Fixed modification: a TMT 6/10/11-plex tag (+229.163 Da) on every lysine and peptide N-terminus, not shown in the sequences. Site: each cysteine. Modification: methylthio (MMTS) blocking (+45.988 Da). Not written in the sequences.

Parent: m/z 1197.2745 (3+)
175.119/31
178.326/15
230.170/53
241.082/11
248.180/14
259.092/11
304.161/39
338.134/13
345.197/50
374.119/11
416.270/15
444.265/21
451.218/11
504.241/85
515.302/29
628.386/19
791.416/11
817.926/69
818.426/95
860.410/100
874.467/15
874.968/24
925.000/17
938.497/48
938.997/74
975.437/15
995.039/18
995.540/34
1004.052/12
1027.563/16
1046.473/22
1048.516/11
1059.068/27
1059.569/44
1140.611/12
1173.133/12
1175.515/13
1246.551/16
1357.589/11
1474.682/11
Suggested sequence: M[+15.9949]VALMQEKNDLQLQVQAEADGLADAEER (confidence 60%); or MVALM[+15.9949]QEKNDLQLQVQAEADGLADAEER (confidence 30%)
Same sequence; the site is what is uncertain.
Protein: Myosin-4 (Myh4, Q5SX39)
Location: 881-908
Protein's organism: Mus musculus
Precursor neutral mass: 3588.802 Da
Assignments, assuming the first:
175.119/31 <y_1>
178.326/15 <?>
230.170/53 <cleaved tag>
241.082/11 <EE-H2O internal>
248.180/14 <?>
259.092/11 <EE internal>
304.161/39 <y_2>
338.134/13 <?>
345.197/50 <?>
374.119/11 <?>
416.270/15 <?>
444.265/21 <?>
451.218/11 <?>
504.241/85 <y_4>
515.302/29 <?>
628.386/19 <?>
791.416/11 <?>
817.926/69 <?>
818.426/95 <?>
860.410/100 <y_8>
874.467/15 <?>
874.968/24 <?>
925.000/17 <?>
938.497/48 <b_12^2>
938.997/74 <b_12^2 M+1>
975.437/15 <y_9>
995.039/18 <b_13^2>
995.540/34 <b_13^2 M+1>
1004.052/12 <?>
1027.563/16 <?>
1046.473/22 <y_10>
1048.516/11 <?>
1059.068/27 <b_14^2>
1059.569/44 <b_14^2 M+1>
1140.611/12 <?>
1173.133/12 <?>
1175.515/13 <y_11>
1246.551/16 <y_12>
1357.589/11 <y_13-NH3>
1474.682/11 <?>

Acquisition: Taxon: Mus musculus. Recorded for this sample: strain: C57BL/6J; material: quadriceps muscle; extract: TiO2 phosphopeptide enrichment (acetyl-lysine flow-through); sex: male; mixed groups: young, aged, aged + Corylin, pooled reference. The protease here was trypsin. Spectra were acquired on Orbitrap Fusion Lumos.